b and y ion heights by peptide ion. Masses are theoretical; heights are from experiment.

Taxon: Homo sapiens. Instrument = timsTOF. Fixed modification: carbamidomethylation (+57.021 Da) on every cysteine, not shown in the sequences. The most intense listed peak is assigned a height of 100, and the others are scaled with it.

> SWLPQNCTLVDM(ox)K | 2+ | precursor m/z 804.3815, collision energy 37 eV
274.119 59 b2+
294.148 77 y2+
387.203 64 b3+
409.175 100 y3+
484.255 29 b4+
508.244 37 y4+
612.314 22 b5+
621.328 44 y5+
722.375 36 y6+
726.357 34 b6+
882.406 32 y7+
886.388 45 b7+
1100.519 20 b9+
1124.507 30 y9+
1199.588 30 b10+
1221.560 95 y10+
1314.615 24 b11+
1334.644 27 y11+

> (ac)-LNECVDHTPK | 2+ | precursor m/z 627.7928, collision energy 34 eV
270.145 41 b2+
345.213 31 y3+
399.187 100 b3+
482.272 87 y4+
559.218 70 b4+
597.299 32 y5+
658.286 46 b5+
696.367 45 y6+
773.313 50 b6+
856.398 24 y7+
910.372 26 b7+
985.441 52 y8+
1011.420 73 b8+
1099.484 77 y9+

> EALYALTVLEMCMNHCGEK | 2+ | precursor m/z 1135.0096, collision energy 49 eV
333.177 72 y3+
477.234 36 b4+
548.271 46 b5+
630.266 100 y5+
661.356 53 b6+
744.309 90 y6+
762.403 34 b7+
875.350 30 y7+
1166.421 33 y9+
1295.464 62 y10+
1408.548 37 y11+

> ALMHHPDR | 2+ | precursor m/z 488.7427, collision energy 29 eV
387.199 81 y3+
453.228 51 b4+
524.258 100 y4+
590.287 34 b5+
661.316 60 y5+
792.357 24 y6+
802.366 63 b7+

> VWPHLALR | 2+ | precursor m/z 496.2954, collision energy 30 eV
359.240 30 y3+
472.324 51 y4+
609.383 20 y5+
706.436 100 y6+
892.515 28 y7+

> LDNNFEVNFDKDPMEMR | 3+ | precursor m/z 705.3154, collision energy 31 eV
306.159 27 y2+
435.202 20 y3+
453.712 29 y7++
457.204 21 b4+
566.242 32 y4+
584.760 44 y9++
604.273 14 b5+
641.781 52 y10++
663.295 100 y5+
691.316 32 y11++
726.326 22 b12++
755.837 76 y12++
778.322 50 y6+
829.371 54 y13++
832.384 25 b7+
886.393 22 y14++
906.417 30 y7+
943.414 29 y15++
946.427 13 b8+
1000.927 49 y16++
1021.444 29 y8+
1168.513 10 y9+
1208.522 13 b10+
1282.555 12 y10+

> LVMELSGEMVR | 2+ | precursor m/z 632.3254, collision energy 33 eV
213.160 33 b2+
274.187 31 y2+
344.200 28 b3+
405.228 8 y3+
473.243 20 b4+
534.270 35 y4+
586.327 13 b5+
591.292 28 y5+
673.359 8 b6+
678.324 100 y6+
730.380 17 b7+
791.408 41 y7+
920.451 49 y8+
1051.491 95 y9+
1089.532 18 b10+
1150.559 34 y10+

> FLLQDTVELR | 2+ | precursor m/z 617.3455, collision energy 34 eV
261.160 42 b2+
288.203 34 y2+
374.244 24 b3+
417.246 23 y3+
516.314 20 y4+
617.362 36 y5+
718.377 14 b6+
732.389 84 y6+
860.447 100 y7+
973.531 91 y8+
1086.615 14 y9+

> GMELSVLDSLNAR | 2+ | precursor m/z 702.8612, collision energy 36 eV
318.112 70 b3+
360.199 45 y3+
431.196 47 b4+
473.283 28 y4+
518.228 21 b5+
560.315 37 y5+
617.296 68 b6+
675.342 78 y6+
730.380 39 b7+
788.426 100 y7+
887.495 35 y8+
932.439 22 b9+
974.527 60 y9+
1087.611 46 y10+
1216.653 65 y11+

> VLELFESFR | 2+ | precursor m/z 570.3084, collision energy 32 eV
213.160 45 b2+
685.330 100 y5+
818.429 56 b7+
927.457 48 y7+
1040.541 30 y8+

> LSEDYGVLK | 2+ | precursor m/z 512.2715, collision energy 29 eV
416.287 45 y4+
445.193 25 b4+
579.350 58 y5+
694.377 69 y6+
764.346 28 b7+
823.420 72 y7+
910.452 100 y8+

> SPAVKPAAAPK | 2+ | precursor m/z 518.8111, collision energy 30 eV
185.092 14 b2+
244.166 29 y2+
256.129 39 b3+
315.203 9 y3+
355.198 53 b4+
386.240 14 y4+
457.277 8 y5+
483.293 15 b5+
554.330 100 y6+
580.345 6 b6+
651.382 8 b7+
682.425 42 y7+
722.420 10 b8+
781.493 49 y8+
793.457 62 b9+
852.530 25 y9+
890.509 6 b10+
949.583 5 y10+

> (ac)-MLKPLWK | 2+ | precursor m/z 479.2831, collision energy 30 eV
287.142 39 b2+
333.192 37 y2+
415.237 23 b3+
446.276 41 y3+
512.290 35 b4+
543.329 100 y4+
625.374 9 b5+
671.424 32 y5+
784.508 29 y6+
811.453 7 b6+

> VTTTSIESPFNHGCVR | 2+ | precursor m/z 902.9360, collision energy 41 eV
434.218 92 y3+
491.239 40 y4+
603.335 37 b6+
732.377 88 b7+
742.341 36 y6+
986.463 71 y8+
1063.531 40 b10+
1073.495 54 y9+
1202.537 85 y10+
1604.749 100 y14+